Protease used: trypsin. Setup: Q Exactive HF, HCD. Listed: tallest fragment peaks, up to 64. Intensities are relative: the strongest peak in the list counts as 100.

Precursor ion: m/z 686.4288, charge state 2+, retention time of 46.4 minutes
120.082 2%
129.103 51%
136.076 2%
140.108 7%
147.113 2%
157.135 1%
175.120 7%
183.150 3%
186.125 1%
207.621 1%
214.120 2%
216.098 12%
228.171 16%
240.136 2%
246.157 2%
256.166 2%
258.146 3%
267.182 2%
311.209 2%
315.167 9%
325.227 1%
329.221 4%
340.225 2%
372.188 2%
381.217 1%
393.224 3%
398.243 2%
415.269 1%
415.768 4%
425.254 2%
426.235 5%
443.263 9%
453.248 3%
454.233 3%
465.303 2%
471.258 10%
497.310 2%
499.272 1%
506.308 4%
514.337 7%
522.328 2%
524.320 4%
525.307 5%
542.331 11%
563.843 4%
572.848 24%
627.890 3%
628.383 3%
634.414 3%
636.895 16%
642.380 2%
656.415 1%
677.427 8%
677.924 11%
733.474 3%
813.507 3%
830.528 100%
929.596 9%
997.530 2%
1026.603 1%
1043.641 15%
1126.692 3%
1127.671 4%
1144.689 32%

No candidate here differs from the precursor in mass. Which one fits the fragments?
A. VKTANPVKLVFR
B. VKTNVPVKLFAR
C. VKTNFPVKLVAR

Candidate B.

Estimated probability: 0.99
Peak labels:
imm F	120.082
y1	175.120
int NV-CO	186.125
int NV	214.120
int TN	216.098
b2	228.171
y2	246.157
b3-H2O	311.209
int TNV	315.167
int PVK	325.227
b3	329.221
y3	393.224
a4	415.269
y7(2+)	415.768
b4-H2O	425.254
b4-NH3	426.235
b4	443.263
y8(2+)	465.303
y4	506.308
a5	514.337
y9(2+)	522.328
b5-H2O	524.320
b5-NH3	525.307
b5	542.331
y10(2+)	572.848
y11-H2O(2+)	627.890
y11-NH3(2+)	628.383
y11(2+)	636.895
int PVKLFA	656.415
prec-H2O(2+)	677.427
prec-H2O(2+) isotope	677.924
y6	733.474
y7-NH3	813.507
y7	830.528
y8	929.596
y9	1043.641
b10	1126.692
y10-NH3	1127.671
y10	1144.689